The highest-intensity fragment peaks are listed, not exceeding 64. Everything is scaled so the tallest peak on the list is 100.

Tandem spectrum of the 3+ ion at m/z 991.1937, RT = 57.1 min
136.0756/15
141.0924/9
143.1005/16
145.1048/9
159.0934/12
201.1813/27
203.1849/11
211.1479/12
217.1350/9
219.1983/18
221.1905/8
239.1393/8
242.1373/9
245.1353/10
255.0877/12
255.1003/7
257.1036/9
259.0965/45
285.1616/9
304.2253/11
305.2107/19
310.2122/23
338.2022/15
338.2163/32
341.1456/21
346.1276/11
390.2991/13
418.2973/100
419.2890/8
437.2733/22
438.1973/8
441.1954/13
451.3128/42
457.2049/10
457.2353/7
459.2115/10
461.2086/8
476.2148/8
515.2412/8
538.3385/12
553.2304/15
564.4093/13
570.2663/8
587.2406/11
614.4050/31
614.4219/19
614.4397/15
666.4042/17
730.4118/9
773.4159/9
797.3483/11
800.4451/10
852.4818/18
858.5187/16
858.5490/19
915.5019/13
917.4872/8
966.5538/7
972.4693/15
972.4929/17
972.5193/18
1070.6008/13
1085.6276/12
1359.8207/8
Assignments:
451.3128,y1 +K(+304.21)
614.4050,y2 +Y
800.4451,y3 +W
915.5019,y4 +D
972.5193,y5 +G
1085.6276,y6 +I
418.2973,b1 +(+304.21)-I
614.4219,b3 +PV
858.5490,b5 +PF
1070.6008,b7 +PD
390.2991,a1
341.1456,internal DPAG
438.1973,internal PDPAG
457.2049,internal PFPD
553.2304,internal PDPAGD
136.0756,immonium Y
159.0934,immonium W
305.2107,tag ion
Likeliest peptide: (+304.21)-IPVPFPDPAGDYTVLIGDWYK(+304.21)
Confidence: high
Could also be: n/a
Chemical formula: C129[13C]14H211N29[15N]2O37 | Matched intensity: 40% | Cleavages seen: 10 of 20

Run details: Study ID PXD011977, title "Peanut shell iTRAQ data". Sampled organism(s): Arachis hypogaea. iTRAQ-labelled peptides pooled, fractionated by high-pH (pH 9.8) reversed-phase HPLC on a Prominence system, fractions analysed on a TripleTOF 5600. Recorded for this sample: run type: fraction series; material: shell; extract: high-pH reversed-phase peptide fraction; itraq channels: mixed treatment conditions. The proteins underwent trypsin digestion. Data acquired on TripleTOF 5600.